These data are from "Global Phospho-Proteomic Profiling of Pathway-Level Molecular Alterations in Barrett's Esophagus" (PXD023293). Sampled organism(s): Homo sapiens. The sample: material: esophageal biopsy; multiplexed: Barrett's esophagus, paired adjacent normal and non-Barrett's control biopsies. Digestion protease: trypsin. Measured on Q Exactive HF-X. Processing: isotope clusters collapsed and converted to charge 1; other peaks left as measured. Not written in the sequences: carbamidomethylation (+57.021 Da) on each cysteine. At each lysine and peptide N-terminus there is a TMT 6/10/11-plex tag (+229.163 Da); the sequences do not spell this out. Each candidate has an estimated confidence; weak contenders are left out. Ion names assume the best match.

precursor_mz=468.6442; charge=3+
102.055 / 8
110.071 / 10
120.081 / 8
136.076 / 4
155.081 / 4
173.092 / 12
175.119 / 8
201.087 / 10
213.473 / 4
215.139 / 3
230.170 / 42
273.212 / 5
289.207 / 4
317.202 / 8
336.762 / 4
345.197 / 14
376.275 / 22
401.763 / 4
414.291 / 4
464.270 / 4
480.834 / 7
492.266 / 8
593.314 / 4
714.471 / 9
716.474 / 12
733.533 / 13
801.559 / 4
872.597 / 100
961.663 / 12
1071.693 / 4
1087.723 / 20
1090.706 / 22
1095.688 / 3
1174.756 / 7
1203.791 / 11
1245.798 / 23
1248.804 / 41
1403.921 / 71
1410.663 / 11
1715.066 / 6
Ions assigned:
y1 +K	376.275
y2 +K	733.533
y6	1087.723
b1 +S	317.202
a1	289.207
prec	1403.921
intact tag	230.170
Peptide matches:
1. SPSLGKK, 75%
2. SGISPKK, 15%
More than one sequence is compatible with the scan.
Observed mass: 1402.911 Da